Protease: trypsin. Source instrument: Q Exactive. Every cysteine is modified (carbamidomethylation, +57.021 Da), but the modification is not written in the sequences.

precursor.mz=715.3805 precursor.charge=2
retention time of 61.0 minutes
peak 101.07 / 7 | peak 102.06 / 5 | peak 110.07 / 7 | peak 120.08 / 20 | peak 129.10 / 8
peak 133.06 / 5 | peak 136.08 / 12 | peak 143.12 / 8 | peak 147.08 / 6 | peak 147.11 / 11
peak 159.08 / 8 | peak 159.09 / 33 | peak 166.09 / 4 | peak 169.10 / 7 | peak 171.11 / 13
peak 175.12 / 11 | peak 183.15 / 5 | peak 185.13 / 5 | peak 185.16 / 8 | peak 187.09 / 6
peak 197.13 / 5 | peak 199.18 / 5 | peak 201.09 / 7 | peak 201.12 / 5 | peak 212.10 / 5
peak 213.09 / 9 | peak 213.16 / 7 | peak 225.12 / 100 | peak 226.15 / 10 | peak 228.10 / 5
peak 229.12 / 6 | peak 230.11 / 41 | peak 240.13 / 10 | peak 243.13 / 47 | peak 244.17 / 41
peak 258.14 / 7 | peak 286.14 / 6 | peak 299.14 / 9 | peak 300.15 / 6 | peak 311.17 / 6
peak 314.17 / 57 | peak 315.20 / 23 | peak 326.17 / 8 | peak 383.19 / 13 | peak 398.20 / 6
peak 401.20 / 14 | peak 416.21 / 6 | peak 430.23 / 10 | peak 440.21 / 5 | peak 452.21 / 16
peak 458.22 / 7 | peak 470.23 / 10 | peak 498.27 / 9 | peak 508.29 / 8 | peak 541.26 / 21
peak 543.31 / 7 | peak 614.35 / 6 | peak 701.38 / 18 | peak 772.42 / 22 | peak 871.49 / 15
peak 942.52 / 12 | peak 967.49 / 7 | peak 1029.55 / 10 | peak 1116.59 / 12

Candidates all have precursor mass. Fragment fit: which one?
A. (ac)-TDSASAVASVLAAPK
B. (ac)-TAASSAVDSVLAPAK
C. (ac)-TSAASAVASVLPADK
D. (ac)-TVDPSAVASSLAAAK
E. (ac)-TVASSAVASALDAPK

E, namely (ac)-TVASSAVASALDAPK.

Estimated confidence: very strong, 99%
Ions assigned: {"129.10": "y1-H2O+", "143.12": "internal VA-CO", "147.11": "y1+", "159.08": "internal AS", "169.10": "internal AP", "171.11": "internal VA", "185.13": "internal AL", "201.12": "internal LD-CO", "212.10": "internal ASA-H2O", "225.12": "b2-H2O+", "226.15": "y2-H2O+", "229.12": "internal LD", "230.11": "internal ASA", "240.13": "internal VAS-H2O", "243.13": "b2+", "244.17": "y2+", "258.14": "internal VAS", "300.15": "internal ALD", "314.17": "b3+", "315.20": "y3+", "383.19": "b4-H2O+", "401.20": "b4+", "430.23": "y4+", "470.23": "b5-H2O+", "541.26": "b6-H2O+", "543.31": "y5+", "614.35": "y6+", "701.38": "y7+", "772.42": "y8+", "871.49": "y9+", "942.52": "y10+", "1029.55": "y11+", "1116.59": "y12+"}